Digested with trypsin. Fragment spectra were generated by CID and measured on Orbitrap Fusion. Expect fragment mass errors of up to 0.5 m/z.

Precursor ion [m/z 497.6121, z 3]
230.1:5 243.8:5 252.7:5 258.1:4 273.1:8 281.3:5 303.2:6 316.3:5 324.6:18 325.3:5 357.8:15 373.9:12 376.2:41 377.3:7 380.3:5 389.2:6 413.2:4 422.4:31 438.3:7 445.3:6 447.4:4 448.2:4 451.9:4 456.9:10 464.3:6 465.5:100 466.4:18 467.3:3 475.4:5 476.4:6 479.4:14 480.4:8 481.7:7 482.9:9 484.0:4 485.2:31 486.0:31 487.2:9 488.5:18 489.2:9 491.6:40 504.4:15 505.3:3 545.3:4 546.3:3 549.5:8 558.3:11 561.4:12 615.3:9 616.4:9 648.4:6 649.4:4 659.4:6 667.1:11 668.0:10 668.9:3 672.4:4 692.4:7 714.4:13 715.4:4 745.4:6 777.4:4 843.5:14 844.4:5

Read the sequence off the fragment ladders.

Since the precursor at m/z 497.6121 has charge 3+, its neutral mass is 1489.814 Da.

y ladder (C-terminus first), start = water + proton (19.018):
y1 376.2: +357.2 = K(+229.16)
y2 504.4: +128.2 = Q
y3 561.4: +57.0 = G
y4 648.4: +87.0 = S
y5 777.4: +129.0 = E
Subtract the last y ion from the whole peptide (MH+): 713.4 = a stretch of undetermined residues

For the b series, read from the N-terminus and start from a proton (1.007):
b? 615.3: +614.3 = a stretch of undetermined residues
b? 714.4: +99.1 = V
b? 843.5: +129.1 = E

Partial sequence: [614.3]VESGQK[TMT6plex].

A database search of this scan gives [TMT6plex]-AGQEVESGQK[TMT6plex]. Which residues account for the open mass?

Gap 614.3 -> [TMT6plex]-AGQE (614.323)
Peptide mass: 1489.814 Da (calculated).

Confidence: firm
Assigned peaks: 376.2 y1, 504.4 y2, 561.4 y3, 648.4 y4, 324.6 y4++, 777.4 y5, 389.2 y5++, 615.3 b4, 714.4 b5, 357.8 b5++, 843.5 b6, 422.4 b6++, 465.5 b7++, 456.9 b7-H2O++, 485.2 b8-H2O++, 558.3 b9++ or y8-H2O++, 491.6 precursor-H2O+++, 377.3 y1 isotope, 505.3 y2 isotope, 715.4 b5 isotope, 844.4 b6 isotope